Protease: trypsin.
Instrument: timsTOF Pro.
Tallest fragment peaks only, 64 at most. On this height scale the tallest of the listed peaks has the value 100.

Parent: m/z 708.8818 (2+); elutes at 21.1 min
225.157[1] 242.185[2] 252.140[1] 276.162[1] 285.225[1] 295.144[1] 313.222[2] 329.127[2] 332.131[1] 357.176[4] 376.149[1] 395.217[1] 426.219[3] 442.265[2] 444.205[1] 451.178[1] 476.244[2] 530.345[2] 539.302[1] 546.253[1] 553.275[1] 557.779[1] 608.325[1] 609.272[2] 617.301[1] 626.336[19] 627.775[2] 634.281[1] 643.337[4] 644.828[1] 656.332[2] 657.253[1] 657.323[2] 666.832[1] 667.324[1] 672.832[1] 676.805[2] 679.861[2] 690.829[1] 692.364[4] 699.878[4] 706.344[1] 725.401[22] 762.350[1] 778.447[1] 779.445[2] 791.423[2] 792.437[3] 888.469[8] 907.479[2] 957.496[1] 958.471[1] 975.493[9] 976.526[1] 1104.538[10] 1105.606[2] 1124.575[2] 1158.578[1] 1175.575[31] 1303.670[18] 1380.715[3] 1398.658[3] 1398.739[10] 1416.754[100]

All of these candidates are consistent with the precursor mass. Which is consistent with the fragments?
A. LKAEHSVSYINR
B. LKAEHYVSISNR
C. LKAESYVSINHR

It's C: LKAESYVSINHR.

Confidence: confident
Fragment ions: 225.157 (b2-NH3); 242.185 (b2); 285.225 (a3); 313.222 (b3); 426.219 (y3); 442.265 (b4); 451.178 (AESY internal); 539.302 (y4); 608.325 (y5-H2O); 626.336 (y5); 643.337 (y11-H2O^2); 692.364 (b6); 699.878 (p-H2O^2); 725.401 (y6); 791.423 (b7); 888.469 (y7); 957.496 (y8-H2O); 958.471 (y8-NH3); 975.493 (y8); 1104.538 (y9); 1175.575 (y10); 1303.670 (y11); 1416.754 (p)